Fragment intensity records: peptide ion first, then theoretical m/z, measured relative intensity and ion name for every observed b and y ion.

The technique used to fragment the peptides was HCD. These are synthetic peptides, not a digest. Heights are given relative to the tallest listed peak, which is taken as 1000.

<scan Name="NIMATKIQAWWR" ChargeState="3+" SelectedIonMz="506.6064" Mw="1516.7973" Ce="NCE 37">
<mz>175.119 228.134 359.175 361.198 494.280 531.260 544.804 547.278 580.322 618.315 645.842 746.373 859.457 987.552 1088.600 1159.637</mz>
<RelativeIntensity>240 240 30 170 190 20 100 240 110 470 80 970 1000 220 150 70</RelativeIntensity>
<ion>"y1" "b2" "b3" "y2" "y7 2+" "b5" "y8 2+" "y3" "y9 2+" "y4" "y10 2+" "y5" "y6" "y7" "y8" "y9"</ion>
</scan>

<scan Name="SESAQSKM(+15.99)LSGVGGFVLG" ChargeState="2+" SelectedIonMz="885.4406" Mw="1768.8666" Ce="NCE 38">
<mz>189.123 217.082 288.192 304.114 375.151 503.210 561.758 590.242 718.337 865.372 978.456 1065.488 1122.510 1221.578 1335.621</mz>
<RelativeIntensity>400 1000 80 520 220 180 130 170 150 130 140 80 190 70 110</RelativeIntensity>
<ion>"y2" "b2" "y3" "b3" "b4" "b5" "b11 2+" "b6" "b7" "b8" "b9" "b10" "b11" "b12" "b14"</ion>
</scan>

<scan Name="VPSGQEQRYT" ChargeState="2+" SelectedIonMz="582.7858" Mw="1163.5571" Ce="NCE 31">
<mz>120.066 197.128 283.129 284.160 439.230 441.725 469.241 523.257 533.252 567.289 696.331 824.390 881.411 968.443 1065.496</mz>
<RelativeIntensity>100 70 10 20 20 20 20 50 1000 50 70 30 120 300 90</RelativeIntensity>
<ion>"y1" "b2" "y2" "b3" "y3" "b8 2+" "b5" "b9 2+" "y9 2+" "y4" "y5" "y6" "y7" "y8" "y9"</ion>
</scan>

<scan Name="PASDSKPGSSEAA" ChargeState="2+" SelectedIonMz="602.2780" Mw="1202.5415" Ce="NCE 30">
<mz>161.092 169.097 256.129 290.135 371.156 458.188 522.236 557.754 586.283 618.273 746.368 833.400 914.421 948.427 1035.459 1043.464 1106.496</mz>
<RelativeIntensity>200 850 250 170 320 160 410 440 350 740 100 380 100 150 1000 110 540</RelativeIntensity>
<ion>"y2" "b2" "b3" "y3" "b4" "b5" "b11 2+" "b12 2+" "b6" "y7" "y8" "y9" "b10" "y10" "y11" "b11" "y12"</ion>
</scan>

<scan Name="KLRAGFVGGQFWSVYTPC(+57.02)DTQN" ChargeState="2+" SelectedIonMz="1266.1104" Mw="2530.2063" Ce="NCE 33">
<mz>133.061 261.119 362.167 398.287 477.194 637.225 673.414 717.886 734.277 767.420 772.483 829.504 835.325 848.952 886.526 899.475 1014.584 1085.531 1161.653 1347.732</mz>
<RelativeIntensity>30 70 60 50 40 40 40 80 1000 40 90 60 200 50 60 50 90 40 80 50</RelativeIntensity>
<ion>"y1" "y2" "y3" "b3" "y4" "y5" "b6" "b13 2+" "y6" "b14 2+" "b7" "b8" "y7" "b15 2+" "b9" "b16 2+" "b10" "b19 2+" "b11" "b12"</ion>
</scan>

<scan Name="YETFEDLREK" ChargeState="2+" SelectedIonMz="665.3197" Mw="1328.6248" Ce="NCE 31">
<mz>147.113 276.155 293.113 394.161 432.257 468.743 519.267 545.341 583.788 660.367 789.410 936.479 1037.526 1166.569</mz>
<RelativeIntensity>310 30 910 280 110 110 780 540 280 370 570 500 1000 180</RelativeIntensity>
<ion>"y1" "y2" "b2" "b3" "y3" "y7 2+" "y8 2+" "y4" "y9 2+" "y5" "y6" "y7" "y8" "y9"</ion>
</scan>

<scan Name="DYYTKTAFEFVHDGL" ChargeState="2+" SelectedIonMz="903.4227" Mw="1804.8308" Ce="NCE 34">
<mz>132.102 279.098 304.150 441.209 442.161 540.278 543.209 632.322 687.346 764.378 772.351 816.389 963.457 1034.494 1119.499 1135.542 1263.637 1266.568 1364.684</mz>
<RelativeIntensity>50 600 100 1000 160 170 150 60 140 50 120 100 120 170 80 250 100 40 90</RelativeIntensity>
<ion>"y1" "b2" "y3" "y4" "b3" "y5" "b4" "y11 2+" "y6" "y13 2+" "b6" "y7" "y8" "y9" "b9" "y10" "y11" "b10" "y12"</ion>
</scan>